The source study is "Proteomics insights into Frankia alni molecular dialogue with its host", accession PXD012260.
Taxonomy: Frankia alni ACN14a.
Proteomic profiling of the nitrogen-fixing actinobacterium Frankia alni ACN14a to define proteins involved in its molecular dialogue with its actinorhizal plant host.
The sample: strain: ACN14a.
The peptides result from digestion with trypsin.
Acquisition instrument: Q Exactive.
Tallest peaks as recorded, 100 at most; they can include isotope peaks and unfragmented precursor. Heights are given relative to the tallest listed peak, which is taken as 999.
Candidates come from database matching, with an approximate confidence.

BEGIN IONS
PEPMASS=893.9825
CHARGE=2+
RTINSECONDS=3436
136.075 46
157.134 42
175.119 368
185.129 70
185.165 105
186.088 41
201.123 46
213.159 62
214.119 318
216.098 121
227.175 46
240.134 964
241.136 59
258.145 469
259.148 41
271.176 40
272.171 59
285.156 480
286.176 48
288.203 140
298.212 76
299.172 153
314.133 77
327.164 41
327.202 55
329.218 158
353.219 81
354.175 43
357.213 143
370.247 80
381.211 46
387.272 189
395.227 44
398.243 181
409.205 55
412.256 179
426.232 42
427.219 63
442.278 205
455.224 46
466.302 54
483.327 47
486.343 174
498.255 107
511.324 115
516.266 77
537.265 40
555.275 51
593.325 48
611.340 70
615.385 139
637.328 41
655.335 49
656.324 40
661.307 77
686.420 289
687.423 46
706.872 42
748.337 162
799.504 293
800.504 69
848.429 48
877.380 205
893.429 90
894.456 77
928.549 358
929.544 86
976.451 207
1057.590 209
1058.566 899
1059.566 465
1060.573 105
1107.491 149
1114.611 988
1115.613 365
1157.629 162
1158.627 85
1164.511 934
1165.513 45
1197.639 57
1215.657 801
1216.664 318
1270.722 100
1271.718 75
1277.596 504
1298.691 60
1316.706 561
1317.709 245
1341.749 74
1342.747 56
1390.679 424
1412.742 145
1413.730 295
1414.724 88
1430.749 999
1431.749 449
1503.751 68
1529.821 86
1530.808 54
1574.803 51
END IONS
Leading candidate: GSLVNTTGEELAEVVLR (prob. 99%)
Matched intensity: 58%
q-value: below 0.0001
Protein: Probable acetyl-CoA acetyltransferase (FRAAL3973, Q0RIQ2)
Measured neutral mass: 1785.950 Da
Order taken from the database: G1-L3
Identified fragments: 175.119 y1, 288.203 y2, 387.272 y3, 486.343 y4, 615.385 y5, 686.420 y6, 799.504 y7, 928.549 y8, 1057.590 y9, 1114.611 y10, 1215.657 y11, 1316.706 y12, 1430.749 y13, 1529.821 y14, 258.145 b3, 357.213 b4, 271.176 y2-NH3, 370.247 y3-NH3, 1197.639 y11-H2O, 1298.691 y12-H2O, 1412.742 y13-H2O, 1413.730 y13-NH3, 706.872 y13-H2O++, 240.134 b3-H2O, 555.275 b6-NH3, 655.335 b7-H2O, 656.324 b7-NH3, 329.218 a4, 157.134 internal LA-CO, 185.129 internal LA, 185.165 internal LV-CO, 201.123 internal SL, 213.159 internal LV, 214.119 internal VN, 216.098 internal NT, 327.202 internal LVN, 241.136 b3-H2O M+1, 259.148 b3 M+1, 687.423 y6 M+1, 800.504 y7 M+1, 929.544 y8 M+1, 1115.613 y10 M+1, 1216.664 y11 M+1, 1317.709 y12 M+1, 1414.724 y13-NH3 M+1, 1431.749 y13 M+1